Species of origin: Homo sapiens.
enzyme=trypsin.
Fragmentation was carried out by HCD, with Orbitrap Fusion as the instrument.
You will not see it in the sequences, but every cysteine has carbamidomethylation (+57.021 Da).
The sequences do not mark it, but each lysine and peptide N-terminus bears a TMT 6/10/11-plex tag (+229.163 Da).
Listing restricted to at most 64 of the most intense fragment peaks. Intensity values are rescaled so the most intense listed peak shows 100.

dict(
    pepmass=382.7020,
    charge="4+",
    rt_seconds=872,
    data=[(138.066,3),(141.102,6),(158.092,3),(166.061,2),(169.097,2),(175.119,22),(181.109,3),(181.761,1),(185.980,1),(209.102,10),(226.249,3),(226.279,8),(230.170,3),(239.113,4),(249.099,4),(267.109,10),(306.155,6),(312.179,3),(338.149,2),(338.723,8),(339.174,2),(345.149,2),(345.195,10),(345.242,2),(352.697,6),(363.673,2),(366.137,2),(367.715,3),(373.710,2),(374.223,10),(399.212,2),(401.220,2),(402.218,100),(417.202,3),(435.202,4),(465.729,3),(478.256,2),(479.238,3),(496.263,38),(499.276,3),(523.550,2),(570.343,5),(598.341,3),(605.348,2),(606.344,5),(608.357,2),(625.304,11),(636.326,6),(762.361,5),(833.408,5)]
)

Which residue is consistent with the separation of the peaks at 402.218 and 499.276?
The separation is 97.058, consistent with proline (P) at residue mass 97.053.

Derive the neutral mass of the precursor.
Applying (m/z − 1.00728) × 4 yields 1526.779 Da.

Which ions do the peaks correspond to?
y1 175.119 | y2 312.179 | y3 399.212 | y4 496.263 | y5 625.304 | y6 762.361 | y7 833.408 | y7^2 417.202 | y8^2 465.729 | b1 345.195 | b2 402.218 | b3 499.276 | b4 598.341 | y1-NH3 158.092 | y4-H2O 478.256 | y4-NH3 479.238 | a2 374.223 | a4 570.343 | PA-CO internal 141.102 | PA internal 169.097 | AH-CO internal 181.109 | AH internal 209.102 | HE-CO internal 239.113 | HE-H2O internal 249.099 | HE internal 267.109 | PAH internal 306.155 | tag ion 230.170

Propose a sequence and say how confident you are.
DGPVPAHEPSHR (confidence 99%)